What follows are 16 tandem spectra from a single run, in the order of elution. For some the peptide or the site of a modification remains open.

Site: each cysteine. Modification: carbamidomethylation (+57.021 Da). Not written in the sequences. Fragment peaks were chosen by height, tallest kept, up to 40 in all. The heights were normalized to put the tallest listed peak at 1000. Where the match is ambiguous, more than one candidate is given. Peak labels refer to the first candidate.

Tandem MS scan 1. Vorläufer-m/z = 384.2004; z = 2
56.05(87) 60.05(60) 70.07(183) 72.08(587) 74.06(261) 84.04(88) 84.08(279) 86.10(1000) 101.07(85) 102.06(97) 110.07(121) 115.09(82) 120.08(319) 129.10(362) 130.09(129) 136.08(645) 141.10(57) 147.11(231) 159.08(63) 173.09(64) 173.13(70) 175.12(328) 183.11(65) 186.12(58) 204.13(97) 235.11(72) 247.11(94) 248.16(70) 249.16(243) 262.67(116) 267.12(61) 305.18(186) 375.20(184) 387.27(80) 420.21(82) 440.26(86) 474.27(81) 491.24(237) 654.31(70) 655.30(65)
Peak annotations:
147.11  y1 +K
204.13  y2 +G
305.18  y3 +T
420.21  y4 +N(+0.98)
491.24  y5 +A
654.31  y6 +Y
129.10  y1-18
130.09  y1-17
186.12  y2-18
249.16  a2
375.20  prec-18(2+)
159.08  internal TG
235.11  internal YA
74.06  immonium T
84.08  immonium K-17
86.10  immonium L/I
136.08  immonium Y
Potential peptides:
* LYAN(+0.98)TGK | 99%
Mods: deamidation on N4
Intensity explained: 59%
Backbone bonds with an ion: 6 of 6
Measured neutral mass: 766.386 Da

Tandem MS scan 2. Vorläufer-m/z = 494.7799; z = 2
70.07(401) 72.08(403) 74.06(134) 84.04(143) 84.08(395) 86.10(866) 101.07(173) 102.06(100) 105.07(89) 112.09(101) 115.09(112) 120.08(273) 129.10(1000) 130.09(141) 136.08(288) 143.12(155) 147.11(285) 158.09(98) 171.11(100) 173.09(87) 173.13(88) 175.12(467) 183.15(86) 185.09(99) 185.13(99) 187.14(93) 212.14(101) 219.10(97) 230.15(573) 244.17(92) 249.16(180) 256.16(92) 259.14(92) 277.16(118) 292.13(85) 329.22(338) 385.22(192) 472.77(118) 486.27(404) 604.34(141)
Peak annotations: none
Potential peptides: not identified
Measured neutral mass: 987.545 Da

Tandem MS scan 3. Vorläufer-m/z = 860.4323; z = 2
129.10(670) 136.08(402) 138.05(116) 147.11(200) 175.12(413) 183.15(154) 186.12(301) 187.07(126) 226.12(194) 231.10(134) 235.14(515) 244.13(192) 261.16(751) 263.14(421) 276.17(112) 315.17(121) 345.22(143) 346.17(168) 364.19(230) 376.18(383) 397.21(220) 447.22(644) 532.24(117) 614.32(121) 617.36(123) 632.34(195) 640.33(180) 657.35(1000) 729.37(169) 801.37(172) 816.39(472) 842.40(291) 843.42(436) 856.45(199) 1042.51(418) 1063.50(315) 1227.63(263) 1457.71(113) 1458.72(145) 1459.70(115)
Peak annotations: none
Potential peptides: not identified
Measured neutral mass: 1718.850 Da

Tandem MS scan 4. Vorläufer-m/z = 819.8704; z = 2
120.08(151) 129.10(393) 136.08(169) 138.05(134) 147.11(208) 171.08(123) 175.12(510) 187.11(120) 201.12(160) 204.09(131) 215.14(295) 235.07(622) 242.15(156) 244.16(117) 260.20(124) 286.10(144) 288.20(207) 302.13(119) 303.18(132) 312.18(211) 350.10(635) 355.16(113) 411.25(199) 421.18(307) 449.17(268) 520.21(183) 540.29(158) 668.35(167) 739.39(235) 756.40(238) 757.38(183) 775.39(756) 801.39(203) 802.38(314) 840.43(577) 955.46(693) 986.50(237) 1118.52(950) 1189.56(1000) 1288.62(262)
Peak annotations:
175.12  y1 +R
312.18  y2 +H
411.25  y3 +V
540.29  y4 +E
668.35  y5 +Q
739.39  y6 +A
840.43  y7 +T
955.46  y8 +D
1118.52  y9 +Y
1189.56  y10 +A
1288.62  y11 +V
235.07  b2 +M(+15.99)S
350.10  b3 +D
449.17  b4 +V
520.21  b5 +A
171.08  b2-64
286.10  b3-64
421.18  a4
302.13  internal SDV
136.08  immonium Y
Potential peptides:
* M(+15.99)SDVAYDTAQEVHR selected as M+1 | 99%
Mods: oxidation on M1
Intensity explained: 63%
Backbone bonds with an ion: 12 of 13
Measured neutral mass: 1637.726 Da (M+1 peak)

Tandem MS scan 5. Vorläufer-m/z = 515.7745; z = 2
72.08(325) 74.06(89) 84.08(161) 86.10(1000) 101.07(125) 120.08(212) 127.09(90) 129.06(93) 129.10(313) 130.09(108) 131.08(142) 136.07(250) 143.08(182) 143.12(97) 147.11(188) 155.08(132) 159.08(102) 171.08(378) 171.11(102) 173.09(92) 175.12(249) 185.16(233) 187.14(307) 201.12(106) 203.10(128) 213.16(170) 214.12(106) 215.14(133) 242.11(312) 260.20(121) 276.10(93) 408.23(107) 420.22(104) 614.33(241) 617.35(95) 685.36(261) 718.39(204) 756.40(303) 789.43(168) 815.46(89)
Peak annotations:
147.11  y1 +K
260.20  y2 +L
718.39  y6
789.43  y7 +A
171.08  b2 +(+26.02)-SG
242.11  b3 +A
129.10  y1-18
130.09  y1-17
143.08  a2
214.12  a3
101.07  internal GA-28
129.06  internal GA
155.08  internal AT-18
173.09  internal AT
72.08  immonium V
74.06  immonium T
84.08  immonium K-17
86.10  immonium L/I
Potential peptides:
* (+26.02)-SGAATEVELK | 80%
Measured neutral mass: 1029.534 Da

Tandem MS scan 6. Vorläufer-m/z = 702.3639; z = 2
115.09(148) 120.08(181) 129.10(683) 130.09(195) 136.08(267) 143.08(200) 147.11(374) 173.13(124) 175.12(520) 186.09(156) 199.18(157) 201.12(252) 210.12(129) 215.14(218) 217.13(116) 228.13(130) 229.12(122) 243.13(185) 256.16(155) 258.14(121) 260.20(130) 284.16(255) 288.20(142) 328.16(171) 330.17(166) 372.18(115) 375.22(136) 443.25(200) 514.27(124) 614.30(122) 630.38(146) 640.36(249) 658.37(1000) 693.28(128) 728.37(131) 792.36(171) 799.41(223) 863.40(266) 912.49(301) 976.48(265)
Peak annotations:
175.12  y1 +R
792.36  y7
863.40  y8 +A
976.48  y9 +L
143.08  b2 +AA
328.16  b4 +GQ
728.37  y7-64
912.49  y9-64
115.09  a2
Potential peptides:
* AAGQVLAVDQGM(+15.99)AR selected as M+1 | 70%
Measured neutral mass: 1402.713 Da (M+1 peak)

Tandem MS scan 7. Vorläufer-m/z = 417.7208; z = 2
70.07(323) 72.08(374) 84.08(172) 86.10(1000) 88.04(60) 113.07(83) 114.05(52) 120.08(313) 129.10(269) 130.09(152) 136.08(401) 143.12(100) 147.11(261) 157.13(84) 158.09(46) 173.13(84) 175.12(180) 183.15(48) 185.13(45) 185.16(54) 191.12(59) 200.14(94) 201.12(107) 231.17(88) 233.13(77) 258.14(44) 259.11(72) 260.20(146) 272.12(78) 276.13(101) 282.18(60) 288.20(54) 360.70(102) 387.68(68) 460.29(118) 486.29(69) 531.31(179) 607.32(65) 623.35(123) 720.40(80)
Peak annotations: none
Potential peptides: unassigned
Measured neutral mass: 833.427 Da

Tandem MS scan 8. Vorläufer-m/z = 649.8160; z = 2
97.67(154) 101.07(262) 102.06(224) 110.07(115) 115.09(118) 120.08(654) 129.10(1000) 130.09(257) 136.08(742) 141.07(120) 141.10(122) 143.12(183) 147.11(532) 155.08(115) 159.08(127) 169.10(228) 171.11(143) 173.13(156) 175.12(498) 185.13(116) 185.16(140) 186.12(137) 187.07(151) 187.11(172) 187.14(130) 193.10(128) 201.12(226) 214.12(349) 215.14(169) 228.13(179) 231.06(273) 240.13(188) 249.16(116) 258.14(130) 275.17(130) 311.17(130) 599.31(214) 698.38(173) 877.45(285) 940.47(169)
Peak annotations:
147.11  y1 +K
599.31  y5
698.38  y6 +V
231.06  b2 +N(+0.98)N(+0.98)
129.10  y1-18
130.09  y1-17
258.14  y2-18
102.06  immonium E
110.07  immonium H
Potential peptides:
* N(+0.98)N(+0.98)ADALVHSVEK | 70%
Measured neutral mass: 1297.617 Da

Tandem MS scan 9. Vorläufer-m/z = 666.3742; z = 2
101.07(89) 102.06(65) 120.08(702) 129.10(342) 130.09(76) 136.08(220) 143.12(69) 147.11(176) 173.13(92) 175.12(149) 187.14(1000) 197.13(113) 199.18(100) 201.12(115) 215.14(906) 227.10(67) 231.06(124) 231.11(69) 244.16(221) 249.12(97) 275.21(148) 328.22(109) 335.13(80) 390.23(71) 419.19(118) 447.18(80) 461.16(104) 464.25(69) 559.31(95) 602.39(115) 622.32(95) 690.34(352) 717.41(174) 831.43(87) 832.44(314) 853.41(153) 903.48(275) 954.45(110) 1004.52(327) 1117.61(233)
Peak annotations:
147.11  y1 +K
275.21  y2 +K
390.23  y3 +N(+0.98)
602.39  y5 +VL
717.41  y6 +D
832.44  y7 +D
903.48  y8 +A
1004.52  y9 +T
1117.61  y10 +L
559.31  y10(2+)
215.14  b2 +TL
328.22  b3 +L
129.10  y1-18
130.09  y1-17
197.13  b2-18
187.14  a2
231.06  internal DD
Potential peptides:
* TLLTADDVLN(+0.98)KK | 99%
Mods: deamidation on N10
Intensity explained: 58%
Backbone bonds with an ion: 9 of 11
Measured neutral mass: 1330.734 Da

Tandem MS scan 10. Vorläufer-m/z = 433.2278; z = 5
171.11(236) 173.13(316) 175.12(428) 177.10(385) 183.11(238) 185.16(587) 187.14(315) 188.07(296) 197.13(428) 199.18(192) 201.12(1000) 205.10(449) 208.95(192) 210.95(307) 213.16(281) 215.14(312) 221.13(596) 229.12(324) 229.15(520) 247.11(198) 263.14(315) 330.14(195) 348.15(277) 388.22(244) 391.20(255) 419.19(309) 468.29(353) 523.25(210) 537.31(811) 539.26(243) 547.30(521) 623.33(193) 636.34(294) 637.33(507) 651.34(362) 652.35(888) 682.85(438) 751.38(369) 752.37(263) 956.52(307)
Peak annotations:
537.31  y5
956.52  y9
547.30  y10(2+) +H
682.85  y13(2+) +GN(+0.98)V
229.15  y2-17
247.11  b2-18
348.15  b3-18
419.19  b4-18
Potential peptides:
* YTTALTFGN(+0.98)VHGAYKPGHVK | 85%
Mods: deamidation on N9
Intensity explained: 23%
Backbone bonds with an ion: 4 of 19
Measured neutral mass: 2161.103 Da

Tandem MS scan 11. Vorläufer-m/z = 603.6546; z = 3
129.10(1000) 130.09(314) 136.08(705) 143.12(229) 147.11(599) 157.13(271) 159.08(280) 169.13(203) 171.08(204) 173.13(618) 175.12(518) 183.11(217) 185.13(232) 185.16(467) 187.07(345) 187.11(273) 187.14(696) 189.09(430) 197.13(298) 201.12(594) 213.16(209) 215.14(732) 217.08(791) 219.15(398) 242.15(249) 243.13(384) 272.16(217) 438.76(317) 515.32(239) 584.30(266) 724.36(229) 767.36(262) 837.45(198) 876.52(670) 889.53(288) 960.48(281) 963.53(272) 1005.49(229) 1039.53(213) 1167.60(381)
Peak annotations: none
Potential peptides: unidentified
Measured neutral mass: 1807.942 Da

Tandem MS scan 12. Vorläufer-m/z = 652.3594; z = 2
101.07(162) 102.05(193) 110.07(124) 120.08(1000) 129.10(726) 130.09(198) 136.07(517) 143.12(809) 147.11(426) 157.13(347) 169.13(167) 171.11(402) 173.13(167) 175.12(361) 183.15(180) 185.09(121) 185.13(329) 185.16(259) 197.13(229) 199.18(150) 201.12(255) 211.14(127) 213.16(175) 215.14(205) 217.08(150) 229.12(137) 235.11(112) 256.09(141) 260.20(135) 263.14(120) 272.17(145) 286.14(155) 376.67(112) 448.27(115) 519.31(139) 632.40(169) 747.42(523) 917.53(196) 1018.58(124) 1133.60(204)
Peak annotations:
147.11  y1 +K
260.20  y2 +L
448.27  y4 +TS
519.31  y5 +A
632.40  y6 +L
747.42  y7 +N(+0.98)
917.53  y9 +GI
1018.58  y10 +T
1133.60  y11 +D
171.11  b2 +AV
286.14  b3 +D
129.10  y1-18
130.09  y1-17
143.12  a2
Potential peptides:
* AVDTGIN(+0.98)LATSLK | 99%
Mods: deamidation on N7
Intensity explained: 42%
Backbone bonds with an ion: 9 of 12
Measured neutral mass: 1302.704 Da

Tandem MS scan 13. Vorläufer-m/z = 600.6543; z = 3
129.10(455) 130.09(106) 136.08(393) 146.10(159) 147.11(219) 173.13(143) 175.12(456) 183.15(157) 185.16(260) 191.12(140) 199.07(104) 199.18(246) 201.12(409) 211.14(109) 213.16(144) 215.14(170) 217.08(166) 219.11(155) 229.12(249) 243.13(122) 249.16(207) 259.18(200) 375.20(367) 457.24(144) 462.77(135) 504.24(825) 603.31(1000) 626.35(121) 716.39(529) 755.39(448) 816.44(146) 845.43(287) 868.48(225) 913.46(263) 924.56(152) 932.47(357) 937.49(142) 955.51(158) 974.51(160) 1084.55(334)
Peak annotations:
175.12  y1 +R
375.20  y3 +AE
504.24  y4 +E
603.31  y5 +V
716.39  y6 +L
845.43  y7 +E
932.47  y8 +S
626.35  b6
755.39  b7 +E
868.48  b8 +L
955.51  b9 +S
1084.55  b10 +E
937.49  b9-18
173.13  internal LS-28
185.16  internal LV-28
199.07  internal SE-18
201.12  internal LS
213.16  internal LV
215.14  internal VE(+14.02)-28
217.08  internal SE
229.12  internal VE
243.13  internal VE(+14.02)
Potential peptides:
* KPASVE(+14.02)ELSELVEAER | 75%
Measured neutral mass: 1798.941 Da

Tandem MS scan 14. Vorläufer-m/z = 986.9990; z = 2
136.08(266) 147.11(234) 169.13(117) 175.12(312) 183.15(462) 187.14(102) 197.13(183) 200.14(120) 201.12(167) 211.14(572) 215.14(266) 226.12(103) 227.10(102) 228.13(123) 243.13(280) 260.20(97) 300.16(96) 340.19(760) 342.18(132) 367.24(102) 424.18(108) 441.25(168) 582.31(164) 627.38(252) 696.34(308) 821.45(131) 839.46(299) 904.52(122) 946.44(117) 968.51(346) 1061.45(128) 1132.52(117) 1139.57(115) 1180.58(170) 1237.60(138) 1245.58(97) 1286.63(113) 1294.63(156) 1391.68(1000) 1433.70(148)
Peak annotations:
147.11  y1 +K
260.20  y2 +I
821.45  y7
968.51  y8 +F
1180.58  y10 +PN(+0.98)
1237.60  y11 +G
1294.63  y12 +G
1391.68  y13 +P
696.34  y13(2+)
243.13  b2 +LE
340.19  b3 +P
582.31  b5 +LE
215.14  a2
183.15  internal PL-28
211.14  internal PL
227.10  internal EP
300.16  internal DAI
424.18  internal PGGPN(+0.98)
Potential peptides:
* LEPLEPGGPN(+0.98)FEFVDAIK | 98%
Mods: deamidation on N10
Intensity explained: 61%
Backbone bonds with an ion: 10 of 17
Measured neutral mass: 1971.983 Da

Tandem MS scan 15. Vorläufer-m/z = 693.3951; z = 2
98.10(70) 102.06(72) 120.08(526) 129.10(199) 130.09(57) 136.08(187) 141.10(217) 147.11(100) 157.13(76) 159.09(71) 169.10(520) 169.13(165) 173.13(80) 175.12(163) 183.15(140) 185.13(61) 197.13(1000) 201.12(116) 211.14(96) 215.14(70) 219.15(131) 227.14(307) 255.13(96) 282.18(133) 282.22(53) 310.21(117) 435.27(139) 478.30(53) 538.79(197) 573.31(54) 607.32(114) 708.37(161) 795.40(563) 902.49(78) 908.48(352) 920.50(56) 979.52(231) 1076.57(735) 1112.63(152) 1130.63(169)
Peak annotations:
175.12  y1 +R
435.27  y3 +IF
607.32  y5 +GD
708.37  y6 +T
795.40  y7 +S
908.48  y8 +I
979.52  y9 +A
1076.57  y10 +P
538.79  y10(2+)
197.13  b2 +(+26.02)-LG
310.21  b3 +I
478.30  b5 +PA
169.13  a2
282.22  a3
141.10  internal PA-28
157.13  internal AI-28
169.10  internal PA
173.13  internal IS-28
183.15  internal IP-28
185.13  internal AI
201.12  internal IS
211.14  internal IP
282.18  internal IPA
120.08  immonium F
Potential peptides:
* (+26.02)-LGIPAISTGDIFR | 85%
Mods: an acetaldehyde adduct on the N-terminus
Intensity explained: 76%
Backbone bonds with an ion: 9 of 12
Measured neutral mass: 1384.776 Da

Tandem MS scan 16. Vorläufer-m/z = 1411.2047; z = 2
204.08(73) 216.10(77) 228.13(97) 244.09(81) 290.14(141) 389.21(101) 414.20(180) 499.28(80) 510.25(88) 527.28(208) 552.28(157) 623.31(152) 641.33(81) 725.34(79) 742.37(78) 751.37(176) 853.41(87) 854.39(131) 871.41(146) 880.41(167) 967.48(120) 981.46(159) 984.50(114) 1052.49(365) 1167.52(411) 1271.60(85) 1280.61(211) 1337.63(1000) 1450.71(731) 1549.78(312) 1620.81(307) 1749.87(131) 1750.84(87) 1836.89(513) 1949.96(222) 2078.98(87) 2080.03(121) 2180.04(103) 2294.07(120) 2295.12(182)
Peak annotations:
290.14  y2 +DR
389.21  y3 +V
552.28  y4 +Y
623.31  y5 +A
751.37  y6 +Q
880.41  y7 +E
981.46  y8 +T
1052.49  y9 +A
1167.52  y10 +D
1280.61  y11 +L
1337.63  y12 +G
1450.71  y13 +L
1549.78  y14 +V
1620.81  y15 +A
1749.87  y16 +E
1836.89  y17 +S
1949.96  y18 +I
2180.04  y20 +TE
414.20  b4
527.28  b5 +I
641.33  b6 +N
742.37  b7 +T
871.41  b8 +E
984.50  b9 +I
1271.60  b12 +SEA
510.25  b5-17
725.34  b7-17
853.41  b8-18
854.39  b8-17
967.48  b9-17
499.28  a5
216.10  internal NT
228.13  internal NI
244.09  internal EN
Potential peptides:
* AVENINTEISEAVLGLDATEQAYVDR selected as M+1 | 99%
Mods: none
Intensity explained: 91%
Backbone bonds with an ion: 21 of 25
Measured neutral mass: 2820.395 Da (M+1 peak)

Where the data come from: For digestion, trypsin was used. The instrument was Q Exactive Plus, and the fragmentation method was HCD.